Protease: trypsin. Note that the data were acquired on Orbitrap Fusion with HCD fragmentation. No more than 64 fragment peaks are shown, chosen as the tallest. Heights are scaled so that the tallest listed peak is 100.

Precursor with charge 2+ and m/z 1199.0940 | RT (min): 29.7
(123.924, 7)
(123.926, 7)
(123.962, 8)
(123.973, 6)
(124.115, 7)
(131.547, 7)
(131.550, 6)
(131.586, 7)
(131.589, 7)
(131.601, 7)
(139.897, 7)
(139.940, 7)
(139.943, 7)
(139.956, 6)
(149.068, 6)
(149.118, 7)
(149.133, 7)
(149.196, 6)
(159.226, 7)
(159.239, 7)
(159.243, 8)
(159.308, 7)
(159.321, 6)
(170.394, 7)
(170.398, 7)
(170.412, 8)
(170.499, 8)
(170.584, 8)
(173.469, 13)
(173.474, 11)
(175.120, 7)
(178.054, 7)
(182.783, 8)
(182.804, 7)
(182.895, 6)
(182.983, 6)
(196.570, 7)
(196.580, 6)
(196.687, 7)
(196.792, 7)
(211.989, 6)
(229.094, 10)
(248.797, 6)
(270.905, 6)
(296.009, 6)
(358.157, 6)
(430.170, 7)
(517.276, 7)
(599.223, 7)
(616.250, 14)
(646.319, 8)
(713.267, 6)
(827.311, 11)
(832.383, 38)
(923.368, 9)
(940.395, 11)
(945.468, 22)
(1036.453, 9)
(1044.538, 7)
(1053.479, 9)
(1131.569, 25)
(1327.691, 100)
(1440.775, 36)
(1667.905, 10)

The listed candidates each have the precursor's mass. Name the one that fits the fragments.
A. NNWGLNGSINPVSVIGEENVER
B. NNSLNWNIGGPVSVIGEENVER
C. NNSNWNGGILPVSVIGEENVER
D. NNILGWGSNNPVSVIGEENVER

Which one? C, NNSNWNGGILPVSVIGEENVER.

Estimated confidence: 0.99
Ion assignments: 175.120 -> y1 | 229.094 -> b2 | 430.170 -> b4 | 517.276 -> y4 | 599.223 -> b5-NH3 | 616.250 -> b5 | 646.319 -> y5 | 713.267 -> b6-NH3 | 827.311 -> b8-NH3 | 832.383 -> y7 | 940.395 -> b9-NH3 | 945.468 -> y8 | 1044.538 -> y9 | 1053.479 -> b10-NH3 | 1131.569 -> y10 | 1327.691 -> y12 | 1440.775 -> y13 | 1667.905 -> y16